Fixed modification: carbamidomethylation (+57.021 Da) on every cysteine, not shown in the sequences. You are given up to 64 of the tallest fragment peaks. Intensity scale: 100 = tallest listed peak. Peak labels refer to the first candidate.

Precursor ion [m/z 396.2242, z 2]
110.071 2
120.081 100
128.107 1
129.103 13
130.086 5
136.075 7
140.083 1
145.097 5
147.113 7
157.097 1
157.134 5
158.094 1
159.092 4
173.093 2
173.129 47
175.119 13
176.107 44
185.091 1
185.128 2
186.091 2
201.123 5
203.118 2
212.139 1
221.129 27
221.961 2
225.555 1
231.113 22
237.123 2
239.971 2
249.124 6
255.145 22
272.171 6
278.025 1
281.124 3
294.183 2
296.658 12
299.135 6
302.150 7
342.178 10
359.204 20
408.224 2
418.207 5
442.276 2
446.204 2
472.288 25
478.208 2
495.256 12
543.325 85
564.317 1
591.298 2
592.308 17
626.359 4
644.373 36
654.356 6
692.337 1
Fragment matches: 175.119: y1 +R; 272.171: y2 +P; 359.204: y3 +S; 472.288: y4 +I; 543.325: y5 +A; 644.373: y6 +T; 249.124: b2 +FT; 158.094: y1-NH3; 255.145: y2-NH3; 342.178: y3-NH3; 626.359: y6-H2O; 231.113: b2-H2O; 302.150: b3-H2O; 221.129: a2; 145.097: internal-TA-CO; 157.097: internal-SP-CO; 157.134: internal-AI-CO; 173.093: internal-TA; 173.129: internal-IS-CO; 185.091: internal-SP; 185.128: internal-AI; 201.123: internal-IS; 120.081: F immonium
Sequence: FTAISPR [very strong, 99%]
Molecular formula: C36H58N10O10
Matched intensity: 72%
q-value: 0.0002
Order not fixed by the main ion series: none

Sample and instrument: Taxonomy: Solanum lycopersicum. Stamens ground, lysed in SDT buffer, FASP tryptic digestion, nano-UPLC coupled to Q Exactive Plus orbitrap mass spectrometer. Conditions of this sample: strain: Micro-Tom; material: stamens from 10 mm floral buds. For digestion, trypsin was used.